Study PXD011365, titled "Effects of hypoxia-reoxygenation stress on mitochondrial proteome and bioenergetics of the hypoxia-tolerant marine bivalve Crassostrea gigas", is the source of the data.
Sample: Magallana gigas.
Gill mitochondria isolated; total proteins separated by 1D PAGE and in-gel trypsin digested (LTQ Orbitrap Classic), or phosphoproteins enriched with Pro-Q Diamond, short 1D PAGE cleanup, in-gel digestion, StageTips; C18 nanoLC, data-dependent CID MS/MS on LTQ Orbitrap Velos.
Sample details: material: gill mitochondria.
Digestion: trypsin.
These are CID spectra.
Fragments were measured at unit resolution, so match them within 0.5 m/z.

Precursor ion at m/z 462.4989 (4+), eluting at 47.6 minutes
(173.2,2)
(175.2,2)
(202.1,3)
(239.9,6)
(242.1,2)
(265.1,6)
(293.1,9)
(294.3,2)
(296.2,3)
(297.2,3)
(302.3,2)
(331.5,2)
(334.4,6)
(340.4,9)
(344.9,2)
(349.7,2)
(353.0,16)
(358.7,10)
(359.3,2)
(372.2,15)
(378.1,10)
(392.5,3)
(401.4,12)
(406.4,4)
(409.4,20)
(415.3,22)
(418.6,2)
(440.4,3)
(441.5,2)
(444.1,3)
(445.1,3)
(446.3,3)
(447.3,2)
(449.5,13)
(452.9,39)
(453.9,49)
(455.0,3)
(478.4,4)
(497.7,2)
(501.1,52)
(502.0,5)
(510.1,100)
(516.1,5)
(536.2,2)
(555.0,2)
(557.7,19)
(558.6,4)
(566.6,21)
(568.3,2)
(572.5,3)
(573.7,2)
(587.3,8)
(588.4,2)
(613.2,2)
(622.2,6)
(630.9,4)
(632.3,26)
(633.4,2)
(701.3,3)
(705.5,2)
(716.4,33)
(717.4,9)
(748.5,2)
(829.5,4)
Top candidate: KLSEEELNSLIAHAHR - 0.99
Mods: none; Monoisotopic mass: 1845.9697 Da; Error: -1.7 ppm; Bonds covered: 8 of 15; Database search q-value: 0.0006; Precursor neutral mass: 1845.966 Da
Fragment ions:
(173.2,2) = unknown
(175.2,2) = y_1
(202.1,3) = unknown
(239.9,6) = unknown
(242.1,2) = b_2
(265.1,6) = unknown
(293.1,9) = unknown
(294.3,2) = unknown
(296.2,3) = unknown
(297.2,3) = unknown
(302.3,2) = unknown
(331.5,2) = unknown
(334.4,6) = unknown
(340.4,9) = y_9^3
(344.9,2) = unknown
(349.7,2) = unknown
(353.0,16) = y_6^2
(358.7,10) = b_6^2
(359.3,2) = unknown
(372.2,15) = unknown
(378.1,10) = y_10^3
(392.5,3) = unknown
(401.4,12) = unknown
(406.4,4) = unknown
(409.4,20) = y_7^2
(415.3,22) = b_7^2
(418.6,2) = unknown
(440.4,3) = unknown
(441.5,2) = unknown
(444.1,3) = unknown
(445.1,3) = unknown
(446.3,3) = unknown
(447.3,2) = unknown
(449.5,13) = unknown
(452.9,39) = y_8^2
(453.9,49) = unknown
(455.0,3) = unknown
(478.4,4) = unknown
(497.7,2) = unknown
(501.1,52) = unknown
(502.0,5) = unknown
(510.1,100) = y_9^2
(516.1,5) = unknown
(536.2,2) = unknown
(555.0,2) = unknown
(557.7,19) = unknown
(558.6,4) = unknown
(566.6,21) = y_10^2
(568.3,2) = unknown
(572.5,3) = b_10^2
(573.7,2) = unknown
(587.3,8) = b_5
(588.4,2) = b_5 M+1
(613.2,2) = unknown
(622.2,6) = unknown
(630.9,4) = y_11^2
(632.3,26) = unknown
(633.4,2) = unknown
(701.3,3) = unknown
(705.5,2) = unknown
(716.4,33) = b_6
(717.4,9) = b_6 M+1
(748.5,2) = unknown
(829.5,4) = b_7